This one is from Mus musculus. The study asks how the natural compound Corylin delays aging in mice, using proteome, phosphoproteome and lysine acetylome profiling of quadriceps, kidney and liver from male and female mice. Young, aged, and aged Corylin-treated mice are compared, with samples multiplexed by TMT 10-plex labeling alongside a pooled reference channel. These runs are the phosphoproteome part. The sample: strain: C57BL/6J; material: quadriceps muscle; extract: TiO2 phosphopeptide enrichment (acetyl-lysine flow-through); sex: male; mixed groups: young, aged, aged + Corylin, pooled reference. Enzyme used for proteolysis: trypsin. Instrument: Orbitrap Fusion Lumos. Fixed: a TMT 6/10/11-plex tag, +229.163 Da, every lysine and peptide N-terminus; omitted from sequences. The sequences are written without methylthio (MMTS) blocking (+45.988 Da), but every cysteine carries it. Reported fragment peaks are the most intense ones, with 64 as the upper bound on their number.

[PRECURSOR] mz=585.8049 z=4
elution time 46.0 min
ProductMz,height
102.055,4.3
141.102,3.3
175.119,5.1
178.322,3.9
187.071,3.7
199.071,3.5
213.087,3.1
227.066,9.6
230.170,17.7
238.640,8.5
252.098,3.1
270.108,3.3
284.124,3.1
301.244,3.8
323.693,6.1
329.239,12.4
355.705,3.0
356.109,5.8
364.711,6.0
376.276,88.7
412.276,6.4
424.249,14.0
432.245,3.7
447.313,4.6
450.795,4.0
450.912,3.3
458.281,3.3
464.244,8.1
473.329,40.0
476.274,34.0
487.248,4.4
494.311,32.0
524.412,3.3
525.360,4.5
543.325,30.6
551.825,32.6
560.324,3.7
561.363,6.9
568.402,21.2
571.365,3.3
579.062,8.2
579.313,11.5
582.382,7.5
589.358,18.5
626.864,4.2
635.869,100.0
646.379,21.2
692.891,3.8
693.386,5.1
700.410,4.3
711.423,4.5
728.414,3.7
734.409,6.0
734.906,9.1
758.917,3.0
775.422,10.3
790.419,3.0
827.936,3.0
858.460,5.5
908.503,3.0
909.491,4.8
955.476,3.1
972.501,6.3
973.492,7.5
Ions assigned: {"immonium E": 102.055, "y(1)+": 175.119, "int(GE)": 187.071, "intact tag": 230.170, "int(PAD)": 284.124, "a(1)+": 301.244, "b(1)+": 329.239, "b(2)-CH4SO+": 412.276, "y(10)+++": 424.249, "y(6)++": 450.795, "b(2)+": 476.274, "y(7)++": 494.311, "b(3)-CH4SO+": 525.360, "y(5)+": 543.325, "y(8)++": 551.825, "int(DSK)": 560.324, "a(3)+": 561.363, "b(4)-CH4SO+": 582.382, "b(3)+": 589.358, "y(10)-H2O++": 626.864, "y(10)++": 635.869, "b(4)+": 646.379, "y(11)++": 692.891, "y(11)++ 13C": 693.386, "b(5)-CH4SO+": 711.423, "int(PADSK)": 728.414, "y(12)-H3PO4++": 734.409, "y(12)-H3PO4++ 13C": 734.906, "b(5)+": 775.422, "b(6)-H3PO4+": 858.460, "b(7)-H3PO4+": 972.501}
Possible sequences: {"VM[Oxidation]LGET[Phospho]NPADSKPGTIR": "almost certain, 99%"}
Modifications: oxidation on M2 and phosphorylation on T6
Elemental formula: C91[13C]8H169N24[15N]2O34PS
Theoretical neutral mass: 2339.1962 Da